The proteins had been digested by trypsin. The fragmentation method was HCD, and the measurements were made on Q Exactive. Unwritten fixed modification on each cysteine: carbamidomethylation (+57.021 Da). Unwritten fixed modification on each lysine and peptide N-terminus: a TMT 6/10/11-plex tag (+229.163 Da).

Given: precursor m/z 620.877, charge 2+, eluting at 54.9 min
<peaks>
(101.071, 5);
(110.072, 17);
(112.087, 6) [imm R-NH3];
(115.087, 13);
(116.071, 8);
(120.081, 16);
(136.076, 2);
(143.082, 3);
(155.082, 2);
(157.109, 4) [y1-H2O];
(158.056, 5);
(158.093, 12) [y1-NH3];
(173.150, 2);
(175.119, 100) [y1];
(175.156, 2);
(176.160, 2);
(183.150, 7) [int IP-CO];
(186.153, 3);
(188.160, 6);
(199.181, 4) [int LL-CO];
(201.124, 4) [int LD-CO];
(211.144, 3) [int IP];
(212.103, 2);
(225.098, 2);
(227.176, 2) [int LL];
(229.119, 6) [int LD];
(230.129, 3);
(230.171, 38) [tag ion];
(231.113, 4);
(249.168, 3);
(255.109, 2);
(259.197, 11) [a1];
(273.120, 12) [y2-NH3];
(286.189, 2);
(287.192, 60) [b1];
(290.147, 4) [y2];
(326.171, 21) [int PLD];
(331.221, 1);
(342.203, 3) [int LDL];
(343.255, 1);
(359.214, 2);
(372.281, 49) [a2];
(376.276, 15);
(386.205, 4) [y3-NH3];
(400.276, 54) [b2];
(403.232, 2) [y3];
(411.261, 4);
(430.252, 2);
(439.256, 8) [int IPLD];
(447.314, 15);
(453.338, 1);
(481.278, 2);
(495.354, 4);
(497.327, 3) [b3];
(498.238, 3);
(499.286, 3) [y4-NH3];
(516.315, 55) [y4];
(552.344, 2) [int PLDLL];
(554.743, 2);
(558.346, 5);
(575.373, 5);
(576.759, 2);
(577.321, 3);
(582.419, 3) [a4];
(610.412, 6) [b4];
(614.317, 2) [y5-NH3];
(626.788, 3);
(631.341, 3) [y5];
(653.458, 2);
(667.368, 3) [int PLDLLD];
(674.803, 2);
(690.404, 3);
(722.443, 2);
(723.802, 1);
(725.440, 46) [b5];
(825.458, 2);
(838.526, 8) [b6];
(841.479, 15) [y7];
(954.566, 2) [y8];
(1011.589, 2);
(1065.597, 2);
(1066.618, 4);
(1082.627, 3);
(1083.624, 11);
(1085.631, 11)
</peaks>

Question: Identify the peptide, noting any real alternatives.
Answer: GIPLDLLDR (90%) or GIPIDLLDR (5%)
Mass alone cannot separate the I and L versions.

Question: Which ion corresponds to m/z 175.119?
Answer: That's y1 at m/z 175.119, in other words the last residue (R), charge 1+.